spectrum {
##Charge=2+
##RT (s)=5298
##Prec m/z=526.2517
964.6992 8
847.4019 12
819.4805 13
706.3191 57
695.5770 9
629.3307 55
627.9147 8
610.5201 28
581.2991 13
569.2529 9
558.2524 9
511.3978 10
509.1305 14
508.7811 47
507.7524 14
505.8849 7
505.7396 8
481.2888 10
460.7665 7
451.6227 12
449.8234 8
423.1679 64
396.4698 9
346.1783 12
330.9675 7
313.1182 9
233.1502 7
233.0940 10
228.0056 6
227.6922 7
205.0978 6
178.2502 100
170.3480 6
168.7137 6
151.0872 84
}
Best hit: TMLPSVAM[+15.9949]W (99%)
Mods: oxidation on M8
Molecular formula: C47H74N10O13S2
Calculated mass: 1050.4878 Da
Matched intensity: 31%
Bond coverage: 4 of 8
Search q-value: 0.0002
From protein: S-geranylgeranyl-glutathione receptor P2RY8 (P2RY8, Q86VZ1)
Location: 182-190
Observed mass: 1050.489 Da
Stretches of unproven order: T1-M2, P4-V6, A7-M8
Peaks accounted for: 205.0978 [y_1] | 233.0940 [b_2] | 346.1783 [b_3] | 423.1679 [y_3] | 629.3307 [b_6] | 706.3191 [y_6] | 847.4019 [b_8]

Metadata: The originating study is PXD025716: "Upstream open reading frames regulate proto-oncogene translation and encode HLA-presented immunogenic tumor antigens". The sample was sourced from Homo sapiens. The sample: material: CD34-enriched hematopoietic progenitor cells from mobilized blood; clinical group: benign (no hematological malignancy); extract: HLA class I peptides (W6/32 immunoaffinity); method: nano-LC-MS/MS, Orbitrap Fusion Lumos, CID, positive. Enzyme: none (no digestion step). Acquired with CID fragmentation.